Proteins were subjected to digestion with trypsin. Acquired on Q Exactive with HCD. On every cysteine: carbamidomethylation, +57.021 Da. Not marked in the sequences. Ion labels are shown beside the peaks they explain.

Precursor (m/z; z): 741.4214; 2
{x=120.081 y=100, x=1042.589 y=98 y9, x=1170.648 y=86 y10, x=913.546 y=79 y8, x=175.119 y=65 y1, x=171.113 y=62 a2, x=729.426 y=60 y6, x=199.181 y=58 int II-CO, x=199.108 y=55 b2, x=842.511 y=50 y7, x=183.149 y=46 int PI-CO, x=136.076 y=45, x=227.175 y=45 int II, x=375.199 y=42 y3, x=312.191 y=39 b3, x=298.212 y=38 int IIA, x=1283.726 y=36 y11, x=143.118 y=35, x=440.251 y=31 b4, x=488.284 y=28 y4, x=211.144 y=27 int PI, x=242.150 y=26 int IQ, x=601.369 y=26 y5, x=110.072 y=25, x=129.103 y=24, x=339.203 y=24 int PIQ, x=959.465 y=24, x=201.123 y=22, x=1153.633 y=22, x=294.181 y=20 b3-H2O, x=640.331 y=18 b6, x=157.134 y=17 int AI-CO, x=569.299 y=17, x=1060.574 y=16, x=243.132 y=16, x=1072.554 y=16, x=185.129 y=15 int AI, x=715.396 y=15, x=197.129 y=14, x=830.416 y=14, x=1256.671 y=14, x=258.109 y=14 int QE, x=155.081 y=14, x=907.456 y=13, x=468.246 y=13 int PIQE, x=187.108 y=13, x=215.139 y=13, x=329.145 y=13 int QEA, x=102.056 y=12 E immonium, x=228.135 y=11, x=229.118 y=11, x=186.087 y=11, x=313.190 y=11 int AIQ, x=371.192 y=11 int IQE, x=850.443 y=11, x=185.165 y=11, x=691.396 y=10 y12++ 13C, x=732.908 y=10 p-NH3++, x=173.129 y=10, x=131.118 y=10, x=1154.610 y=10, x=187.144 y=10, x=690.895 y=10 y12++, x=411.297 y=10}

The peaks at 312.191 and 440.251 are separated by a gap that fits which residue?
The separation is 128.060, consistent with glutamine (Q) at residue mass 128.059.

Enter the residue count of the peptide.
Residue count: 13.

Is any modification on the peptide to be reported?
No, none.

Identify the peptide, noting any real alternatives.
TPIQEAIQIIAER (near certain, 99%)